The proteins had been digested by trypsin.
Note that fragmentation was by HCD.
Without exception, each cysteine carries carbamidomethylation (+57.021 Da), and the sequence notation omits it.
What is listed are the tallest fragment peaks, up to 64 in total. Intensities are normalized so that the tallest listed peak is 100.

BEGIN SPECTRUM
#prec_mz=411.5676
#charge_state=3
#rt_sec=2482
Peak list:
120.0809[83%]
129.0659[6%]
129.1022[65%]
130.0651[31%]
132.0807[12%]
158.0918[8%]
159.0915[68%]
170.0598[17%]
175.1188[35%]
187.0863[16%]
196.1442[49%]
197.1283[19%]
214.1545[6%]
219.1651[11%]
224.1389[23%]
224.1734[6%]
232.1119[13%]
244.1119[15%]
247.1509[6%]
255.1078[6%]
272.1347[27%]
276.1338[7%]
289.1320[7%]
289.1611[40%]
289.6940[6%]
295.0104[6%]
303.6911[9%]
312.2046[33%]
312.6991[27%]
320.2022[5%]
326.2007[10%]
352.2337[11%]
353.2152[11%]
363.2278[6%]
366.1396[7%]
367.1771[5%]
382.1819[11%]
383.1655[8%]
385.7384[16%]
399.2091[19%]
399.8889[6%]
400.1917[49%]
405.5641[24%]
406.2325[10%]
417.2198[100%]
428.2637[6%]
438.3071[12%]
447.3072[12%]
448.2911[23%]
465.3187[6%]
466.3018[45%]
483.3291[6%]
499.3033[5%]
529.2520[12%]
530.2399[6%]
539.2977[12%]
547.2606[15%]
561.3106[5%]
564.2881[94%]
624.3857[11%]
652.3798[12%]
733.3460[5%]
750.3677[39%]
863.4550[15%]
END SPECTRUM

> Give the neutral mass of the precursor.
1231.681 Da, from (m/z − 1.00728) × 3.

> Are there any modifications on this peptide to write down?
No reportable modification.

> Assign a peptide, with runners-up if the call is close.
QIKIWFQNR, near certain, 99%

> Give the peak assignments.
120.0809 imm(F), 158.0918 y1-17, 159.0915 imm(W), 175.1188 y1, 214.1545 a2, 224.1389 b2-18, 272.1347 y2-17, 276.1338 int. FQ, 289.1611 y2, 326.2007 b5-18(2+), 352.2337 b3-18, 353.2152 b3-17, 367.1771 y5-17(2+), 399.2091 y3-18, 400.1917 y3-17, 405.5641 p-18(3+), 417.2198 y3, 428.2637 int. KIW, 465.3187 b4-18, 466.3018 b4-17, 483.3291 b4, 547.2606 y4-17, 564.2881 y4, 652.3798 b5-17, 733.3460 y5-17, 750.3677 y5, 863.4550 y6

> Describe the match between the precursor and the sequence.
We calculate m/z 411.5681, so the error is -1.3 ppm.

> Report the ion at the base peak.
m/z 417.2198 is assigned as y3, that is, the last 3 residues (QNR), charge 1+.

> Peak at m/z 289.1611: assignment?
The peak at m/z 289.1611 is the ion y2, which here means the last 2 residues (NR), charge 1+.